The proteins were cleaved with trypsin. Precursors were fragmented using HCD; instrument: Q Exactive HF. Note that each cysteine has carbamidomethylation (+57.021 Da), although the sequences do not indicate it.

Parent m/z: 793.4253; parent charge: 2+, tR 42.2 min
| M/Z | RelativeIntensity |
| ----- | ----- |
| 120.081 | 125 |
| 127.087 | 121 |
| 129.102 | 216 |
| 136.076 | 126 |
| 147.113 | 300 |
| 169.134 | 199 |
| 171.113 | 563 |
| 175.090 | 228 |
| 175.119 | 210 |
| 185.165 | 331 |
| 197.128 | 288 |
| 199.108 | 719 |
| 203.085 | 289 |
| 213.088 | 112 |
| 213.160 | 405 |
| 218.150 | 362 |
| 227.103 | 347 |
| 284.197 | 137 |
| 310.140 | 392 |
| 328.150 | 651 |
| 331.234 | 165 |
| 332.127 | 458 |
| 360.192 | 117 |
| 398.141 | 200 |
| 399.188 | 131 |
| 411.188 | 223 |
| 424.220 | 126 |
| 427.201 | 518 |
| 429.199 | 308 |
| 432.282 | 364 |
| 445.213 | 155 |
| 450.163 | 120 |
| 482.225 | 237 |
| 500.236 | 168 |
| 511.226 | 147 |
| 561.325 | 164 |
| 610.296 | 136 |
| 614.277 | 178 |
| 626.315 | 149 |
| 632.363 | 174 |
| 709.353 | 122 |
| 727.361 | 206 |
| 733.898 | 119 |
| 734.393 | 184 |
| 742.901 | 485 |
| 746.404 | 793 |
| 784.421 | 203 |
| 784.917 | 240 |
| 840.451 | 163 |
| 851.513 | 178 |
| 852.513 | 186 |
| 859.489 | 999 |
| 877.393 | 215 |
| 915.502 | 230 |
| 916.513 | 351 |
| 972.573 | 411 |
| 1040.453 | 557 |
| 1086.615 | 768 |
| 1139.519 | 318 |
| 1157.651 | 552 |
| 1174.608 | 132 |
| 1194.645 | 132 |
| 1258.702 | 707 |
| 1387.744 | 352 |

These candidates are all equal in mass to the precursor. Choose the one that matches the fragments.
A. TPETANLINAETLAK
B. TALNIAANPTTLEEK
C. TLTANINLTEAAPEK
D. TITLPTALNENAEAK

A - TPETANLINAETLAK. The matched b and y ions number 21 for A, 2 for B, 2 for C and 3 for D.

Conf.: almost certain
Fragment ions: y1 +K (147.11); y2 +A (218.15); y3 +L (331.23); y4 +T (432.28); y5 +E (561.33); y6 +A (632.36); y7 +N (746.40); y8 +I (859.49); y9 +L (972.57); y10 +N (1086.62); y11 +A (1157.65); y12 +T (1258.70); y13 +E (1387.74); y14++ +P (742.90); b2 +TP (199.11); b3 +E (328.15); b4 +T (429.20); b5 +A (500.24); b6 +N (614.28); b7 +L (727.36); b8 +I (840.45); y1-H2O (129.10); y14-H2O++ (733.90); y14-NH3++ (734.39); b3-H2O (310.14); b4-H2O (411.19); b5-H2O (482.23); b7-H2O (709.35); a2 (171.11); precursor-H2O++ (784.42); precursor-NH3++ (784.92); internal-PE (227.10); internal-PETA (399.19); internal-PETANL (626.32)